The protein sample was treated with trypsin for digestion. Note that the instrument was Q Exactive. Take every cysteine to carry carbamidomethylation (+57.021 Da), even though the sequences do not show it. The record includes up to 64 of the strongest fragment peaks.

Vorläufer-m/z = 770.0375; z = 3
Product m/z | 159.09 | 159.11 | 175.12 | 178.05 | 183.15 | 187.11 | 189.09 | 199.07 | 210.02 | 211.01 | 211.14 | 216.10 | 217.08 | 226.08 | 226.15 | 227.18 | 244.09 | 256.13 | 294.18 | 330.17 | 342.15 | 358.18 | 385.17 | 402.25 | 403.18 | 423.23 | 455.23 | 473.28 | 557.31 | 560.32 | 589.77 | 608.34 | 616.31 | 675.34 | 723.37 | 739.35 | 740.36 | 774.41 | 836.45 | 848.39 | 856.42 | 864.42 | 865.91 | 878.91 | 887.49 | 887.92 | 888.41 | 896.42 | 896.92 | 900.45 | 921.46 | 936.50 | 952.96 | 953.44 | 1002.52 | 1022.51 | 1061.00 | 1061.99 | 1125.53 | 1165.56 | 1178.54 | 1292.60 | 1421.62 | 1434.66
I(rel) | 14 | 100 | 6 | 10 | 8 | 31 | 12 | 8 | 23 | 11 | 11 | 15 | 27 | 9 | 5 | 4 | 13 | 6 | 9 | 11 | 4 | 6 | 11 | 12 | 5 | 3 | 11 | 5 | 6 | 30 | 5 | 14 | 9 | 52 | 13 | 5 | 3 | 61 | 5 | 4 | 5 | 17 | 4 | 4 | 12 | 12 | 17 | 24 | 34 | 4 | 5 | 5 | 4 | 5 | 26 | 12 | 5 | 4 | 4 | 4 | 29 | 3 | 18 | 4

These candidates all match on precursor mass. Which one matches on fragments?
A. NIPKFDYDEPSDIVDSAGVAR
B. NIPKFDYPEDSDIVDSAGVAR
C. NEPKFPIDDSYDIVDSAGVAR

Which one? C, NEPKFPIDDSYDIVDSAGVAR.

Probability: 0.90
Identified fragments:
774.41,y8
675.34,y7
560.32,y6
1002.52,y10
1421.62,b12
216.10,a2
244.09,b2
402.25,y4
887.49,y9
616.31,b5
226.08,b2-H2O
175.12,y1
473.28,y5
865.91,b15-H2O^2
1125.53,b10-H2O